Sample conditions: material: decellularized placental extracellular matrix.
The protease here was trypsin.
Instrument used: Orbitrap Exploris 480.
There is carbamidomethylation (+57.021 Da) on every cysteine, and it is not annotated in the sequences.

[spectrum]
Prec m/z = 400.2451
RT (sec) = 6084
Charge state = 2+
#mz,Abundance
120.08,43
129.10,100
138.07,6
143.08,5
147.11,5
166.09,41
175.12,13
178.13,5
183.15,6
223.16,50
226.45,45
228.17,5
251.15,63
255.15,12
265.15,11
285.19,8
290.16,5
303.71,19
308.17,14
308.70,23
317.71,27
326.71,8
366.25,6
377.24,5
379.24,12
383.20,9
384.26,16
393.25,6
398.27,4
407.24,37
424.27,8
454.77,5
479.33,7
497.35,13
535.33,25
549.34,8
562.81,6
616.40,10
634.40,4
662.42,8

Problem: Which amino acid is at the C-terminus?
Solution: It is phenylalanine (F).

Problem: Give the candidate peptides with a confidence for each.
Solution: HLGVKVF (99%)

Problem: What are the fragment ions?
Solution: 120.08 (F immonium), 166.09 (y1), 223.16 (a2), 228.17 (internal VK), 251.15 (b2), 265.15 (y2), 285.19 (internal GVK), 290.16 (b3-18), 308.17 (b3), 308.70 (b6-18(2+)), 317.71 (b6(2+)), 379.24 (a4), 384.26 (internal GVKV), 393.25 (y3), 398.27 (internal LGVK), 407.24 (b4), 535.33 (b5), 549.34 (y5), 616.40 (b6-18), 634.40 (b6), 662.42 (y6)

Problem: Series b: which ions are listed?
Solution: b2, b3, b4, b5 and b6.

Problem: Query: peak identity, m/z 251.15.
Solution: Peak m/z 251.15 -> b2: the first 2 residues (HL), charge 1+.

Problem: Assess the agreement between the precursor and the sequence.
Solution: The calculated m/z equals 400.2449; accordingly, the error equals +0.5 ppm.